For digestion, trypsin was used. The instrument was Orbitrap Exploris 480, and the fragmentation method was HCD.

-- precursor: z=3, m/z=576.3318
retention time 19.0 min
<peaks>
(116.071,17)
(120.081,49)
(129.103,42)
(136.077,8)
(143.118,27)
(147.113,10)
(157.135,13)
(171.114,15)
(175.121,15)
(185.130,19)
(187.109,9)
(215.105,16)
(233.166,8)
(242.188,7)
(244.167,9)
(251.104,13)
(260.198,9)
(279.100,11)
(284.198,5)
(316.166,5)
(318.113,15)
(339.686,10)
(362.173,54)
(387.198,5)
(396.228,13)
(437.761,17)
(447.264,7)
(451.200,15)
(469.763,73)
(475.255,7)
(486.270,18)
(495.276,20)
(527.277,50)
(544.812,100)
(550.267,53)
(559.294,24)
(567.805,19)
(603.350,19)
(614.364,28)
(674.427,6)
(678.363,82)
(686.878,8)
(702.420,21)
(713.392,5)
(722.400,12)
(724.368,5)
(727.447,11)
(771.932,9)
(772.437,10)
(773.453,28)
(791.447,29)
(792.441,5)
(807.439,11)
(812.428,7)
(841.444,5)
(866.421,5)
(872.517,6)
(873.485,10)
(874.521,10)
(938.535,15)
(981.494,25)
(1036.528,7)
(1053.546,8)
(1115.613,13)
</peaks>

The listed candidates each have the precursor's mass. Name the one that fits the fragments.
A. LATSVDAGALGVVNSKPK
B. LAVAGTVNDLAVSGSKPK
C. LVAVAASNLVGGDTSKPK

Pick B, LAVAGTVNDLAVSGSKPK. Matched fragment ions of the b and y series: 5 for A, 13 for B and 6 for C.

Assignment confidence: very high
Assignments: 147.113 is y1; 244.167 is y2; 603.350 is y6; 702.420 is y7; 773.453 is y8; 1115.613 is y11; 686.878 is y14 2+; 722.400 is y15 2+; 771.932 is y16 2+; 807.439 is y17 2+; 185.130 is b2; 284.198 is b3; 841.444 is b9; 129.103 is y1-H2O; 678.363 is y14-NH3 2+; 713.392 is y15-H2O 2+; 157.135 is a2; 772.437 is y16 2+ M+1
Likely interfering peptide: VDFLKVM[+15.9949]ER, 2+, precursor 576.81. Ions: 175.121 is y1; 215.105 is b2; 362.173 is b3; 451.200 is y3; 475.255 is b4; 550.267 is y4; 791.447 is y6; 1053.546 is y8